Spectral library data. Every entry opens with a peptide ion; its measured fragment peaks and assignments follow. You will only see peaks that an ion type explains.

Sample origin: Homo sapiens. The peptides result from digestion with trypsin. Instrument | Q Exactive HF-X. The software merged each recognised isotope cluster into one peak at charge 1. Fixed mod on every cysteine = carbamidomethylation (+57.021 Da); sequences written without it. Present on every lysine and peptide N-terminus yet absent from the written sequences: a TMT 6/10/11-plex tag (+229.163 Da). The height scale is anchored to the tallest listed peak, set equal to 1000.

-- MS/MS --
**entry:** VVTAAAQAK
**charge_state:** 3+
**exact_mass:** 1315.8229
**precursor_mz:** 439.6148
600.394(1000) <b4>
447.314(967) <y2>
376.277(921) <y1>
230.171(848) <cleaved tag>
671.431(648) <b5>
529.356(566) <b3>
511.346(386) <b3-H2O>
558.346(355) <y3-NH3>
329.240(341) <b1>
428.308(321) <b2>
557.363(211) <y3-H2O>
575.373(189) <y3>
301.244(178) <a1>
101.071(163) <imm. Q>
200.104(110) <internal AQ>
572.399(96) <a4>
582.383(95) <b4-H2O>
183.113(92) <internal VT-H2O>
742.468(91) <b6>
115.087(74) <internal AA-CO>
646.410(69) <y4>
143.082(64) <internal AA>
643.436(56) <a5>
201.124(38) <internal VT>
400.313(38) <a2>
629.384(37) <y4-NH3>
501.361(31) <a3>
224.161(29) <y2++>
Probability correct: 99%

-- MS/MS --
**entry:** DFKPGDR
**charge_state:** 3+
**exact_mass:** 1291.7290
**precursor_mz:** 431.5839
230.171(1000) <cleaved tag>
1292.739(950) <parent>
175.119(759) <y1>
948.548(272) <y6>
849.525(263) <b3>
821.531(235) <a3>
1118.632(225) <b6>
345.198(195) <b1>
444.221(180) <y4>
427.195(119) <y4-NH3>
112.087(93) <imm. R-NH3>
158.093(90) <y1-NH3>
492.267(62) <b2>
270.109(55) <internal PGD>
120.081(54) <imm. F>
Probability correct: 90%

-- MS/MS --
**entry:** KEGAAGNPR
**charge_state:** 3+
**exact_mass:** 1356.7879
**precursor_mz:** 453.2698
1357.799(1000) <parent>
1086.634(309) <b7>
255.146(247) <y2-NH3>
230.171(217) <cleaved tag>
972.591(192) <b6>
175.119(171) <y1>
844.531(134) <b4>
1058.640(127) <a7>
642.334(106) <y7>
272.172(104) <y2>
158.093(80) <y1-NH3>
771.378(73) <y8>
112.087(68) <imm. R-NH3>
358.740(60) <b2++>
369.189(53) <y3-NH3>
458.789(52) <b5++ M+1>
458.288(52) <b5++>
773.494(46) <b3>
514.275(44) <y5>
443.238(28) <y4>
Probability correct: 99%